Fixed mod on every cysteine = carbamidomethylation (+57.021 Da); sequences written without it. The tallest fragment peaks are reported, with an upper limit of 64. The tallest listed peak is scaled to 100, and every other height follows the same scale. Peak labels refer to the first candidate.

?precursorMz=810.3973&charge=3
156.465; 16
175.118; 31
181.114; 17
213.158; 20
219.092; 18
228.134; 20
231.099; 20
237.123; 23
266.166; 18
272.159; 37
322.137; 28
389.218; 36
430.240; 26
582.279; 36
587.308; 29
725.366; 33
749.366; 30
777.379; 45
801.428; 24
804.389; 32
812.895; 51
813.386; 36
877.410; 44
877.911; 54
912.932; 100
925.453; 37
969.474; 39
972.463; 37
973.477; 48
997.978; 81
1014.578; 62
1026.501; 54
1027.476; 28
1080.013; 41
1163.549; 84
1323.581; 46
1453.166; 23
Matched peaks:
- y1, 175.118
- b3, 272.159
- int(GTY), 322.137
- y4, 430.240
- y11++, 582.279
- y7, 725.366
- y15++, 777.379
- parent-H2O+++, 804.389
- y16++, 812.895
- y17++, 877.410
- y17++ M+1, 877.911
- y18++, 912.932
- y9, 925.453
- y19++, 969.474
- y20++, 997.978
- y10, 1026.501
- y11, 1163.549
Peptide call: LGTYGLAEAGGYLHTAEGTHSPAR, probability 0.99
Modified residues: none; Molecular formula: C106H161N31O35; Calculated mass: 2428.1771 Da; Matched intensity: 58%; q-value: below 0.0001; From protein: Solute carrier family 25 member 35 (SLC25A35, Q3KQZ1); Protein positions: 81-104; Residues whose order the peaks leave open: L1-T3, G10-L13, A16-E17, G18-H20, S21-A23

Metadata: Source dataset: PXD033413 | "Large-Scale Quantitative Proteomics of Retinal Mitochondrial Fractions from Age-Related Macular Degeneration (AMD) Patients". Source species: Homo sapiens. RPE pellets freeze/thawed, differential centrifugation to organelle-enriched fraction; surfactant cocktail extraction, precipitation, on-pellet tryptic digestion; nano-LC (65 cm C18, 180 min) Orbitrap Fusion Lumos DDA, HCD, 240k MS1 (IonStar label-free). The sample: material: retinal pigment epithelium, organelle-enriched fraction; clinical group: early AMD (Minnesota Grading System stage 2). The digesting enzyme was trypsin. Instrument for these spectra: Orbitrap Fusion Lumos.